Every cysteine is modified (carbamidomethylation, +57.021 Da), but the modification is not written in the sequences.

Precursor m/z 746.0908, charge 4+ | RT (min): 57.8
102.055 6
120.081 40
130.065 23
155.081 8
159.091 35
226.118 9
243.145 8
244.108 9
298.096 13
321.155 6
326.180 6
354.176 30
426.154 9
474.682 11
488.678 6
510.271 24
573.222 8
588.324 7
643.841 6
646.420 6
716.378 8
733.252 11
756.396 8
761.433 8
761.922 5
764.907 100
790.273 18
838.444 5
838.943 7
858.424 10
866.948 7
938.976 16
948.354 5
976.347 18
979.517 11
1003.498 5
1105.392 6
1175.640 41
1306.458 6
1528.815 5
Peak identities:
y14++: 764.907
immonium F: 120.081
immonium W: 159.091
internal PGAQ: 354.176
y14+++: 510.271
b6: 790.273
b7: 976.347
y18++: 938.976
b2: 298.096
b5: 733.252
y16-NH3++: 858.424
internal GW: 244.108
internal QP: 226.118
b3: 426.154
y13++: 716.378
b4: 573.222
internal PG: 155.081
y16++: 866.948
b7++: 488.678
b8: 1105.392
immonium E: 102.055
b11: 1306.458
y19++: 1003.498
a7: 948.354
Suggested sequence: CHQFCGWEGSGFPGAQPVSM(+15.99)DKQNIK
Probability correct: 0.90
Could also be: none close
Molecular formula: C128H189N37O40S3 | Theoretical neutral mass: 2980.3055 Da | Matched intensity: 72% | Protein match: mRNA-capping enzyme (RNGTT, O60942) | Location: 257-282 | Order taken from the database: C1-H2, G9-S10, G14-K26

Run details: The sample material stems from Homo sapiens. Sample details: extract: whole proteome; method: triplex SILAC (light/medium/heavy), basic reversed-phase fractionation, Q Exactive; silac mix: light lenalidomide 1 uM, medium lenalidomide 10 uM, heavy DMSO; fraction: 12. Protease: trypsin. Acquired with HCD fragmentation.